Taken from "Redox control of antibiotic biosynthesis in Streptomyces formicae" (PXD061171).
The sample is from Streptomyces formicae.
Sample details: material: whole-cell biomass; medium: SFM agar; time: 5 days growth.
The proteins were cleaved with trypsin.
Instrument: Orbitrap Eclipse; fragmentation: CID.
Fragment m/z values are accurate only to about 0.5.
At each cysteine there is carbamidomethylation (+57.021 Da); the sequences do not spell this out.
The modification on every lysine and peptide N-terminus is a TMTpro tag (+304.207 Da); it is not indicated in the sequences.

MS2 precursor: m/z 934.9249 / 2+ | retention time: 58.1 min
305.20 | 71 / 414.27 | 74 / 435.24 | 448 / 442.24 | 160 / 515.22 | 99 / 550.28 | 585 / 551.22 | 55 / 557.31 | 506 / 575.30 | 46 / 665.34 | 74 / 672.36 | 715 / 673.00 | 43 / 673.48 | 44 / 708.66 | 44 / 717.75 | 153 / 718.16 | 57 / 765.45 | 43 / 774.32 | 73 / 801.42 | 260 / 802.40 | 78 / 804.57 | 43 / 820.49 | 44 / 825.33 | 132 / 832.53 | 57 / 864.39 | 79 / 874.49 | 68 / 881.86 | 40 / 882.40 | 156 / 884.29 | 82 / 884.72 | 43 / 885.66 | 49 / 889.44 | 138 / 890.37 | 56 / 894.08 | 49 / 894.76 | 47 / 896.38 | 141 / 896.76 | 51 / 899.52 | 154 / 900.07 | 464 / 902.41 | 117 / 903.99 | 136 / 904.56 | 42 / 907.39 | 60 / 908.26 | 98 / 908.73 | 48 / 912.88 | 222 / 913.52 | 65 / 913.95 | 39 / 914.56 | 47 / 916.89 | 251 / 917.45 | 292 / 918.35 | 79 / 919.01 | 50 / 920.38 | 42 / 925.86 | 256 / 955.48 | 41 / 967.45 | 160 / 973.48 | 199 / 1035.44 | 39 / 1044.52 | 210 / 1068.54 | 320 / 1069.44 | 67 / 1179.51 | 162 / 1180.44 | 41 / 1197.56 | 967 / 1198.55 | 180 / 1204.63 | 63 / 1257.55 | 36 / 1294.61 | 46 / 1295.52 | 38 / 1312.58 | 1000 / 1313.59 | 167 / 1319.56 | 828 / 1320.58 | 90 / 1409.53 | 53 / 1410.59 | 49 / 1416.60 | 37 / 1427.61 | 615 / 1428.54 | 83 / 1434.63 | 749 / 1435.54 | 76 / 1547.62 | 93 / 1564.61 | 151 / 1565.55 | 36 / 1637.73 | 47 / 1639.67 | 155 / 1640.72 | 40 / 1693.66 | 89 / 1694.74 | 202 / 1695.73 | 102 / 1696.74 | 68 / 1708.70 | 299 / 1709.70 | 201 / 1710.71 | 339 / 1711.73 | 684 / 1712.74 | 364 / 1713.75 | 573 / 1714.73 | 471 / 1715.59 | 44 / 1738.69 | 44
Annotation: [(435.24, "y3 +LFR"), (550.28, "y4 +D"), (665.34, "y5 +D"), (825.33, "y6 +C"), (896.38, "y7 +A"), (967.45, "y8 +A"), (1068.54, "y9 +T"), (1197.56, "y10 +E"), (1312.58, "y11 +D"), (1427.61, "y12 +D"), (442.24, "b1 +H"), (557.31, "b2 +D"), (672.36, "b3 +D"), (801.42, "b4 +E"), (902.41, "b5 +T"), (973.48, "b6 +A"), (1044.52, "b7 +A"), (1204.63, "b8 +C"), (1319.56, "b9 +D"), (1434.63, "b10 +D"), (717.75, "b10^2"), (1547.62, "b11 +L"), (1694.74, "b12 +F"), (305.20, "y2-NH3"), (1179.51, "y10-H2O"), (1294.61, "y11-H2O"), (1409.53, "y12-H2O"), (884.29, "b5-H2O"), (955.48, "b6-H2O"), (1416.60, "b10-H2O"), (414.27, "a1"), (874.49, "a5"), (925.86, "parent-H2O^2"), (551.22, "y4 M+1"), (802.40, "b4 M+1"), (1069.44, "y9 M+1"), (1198.55, "y10 M+1"), (1313.59, "y11 M+1"), (1320.58, "b9 M+1"), (1428.54, "y12 M+1"), (1435.54, "b10 M+1"), (1695.73, "b12 M+1")]
Possible identities:
- HDDETAACDDLFR, secure
Mods: only the fixed ones
Elemental formula: C71[13C]7H118N20[15N]2O29S
Calculated mass: 1867.8331 Da
Share of listed intensity explained: 59%
Measured neutral mass: 1867.835 Da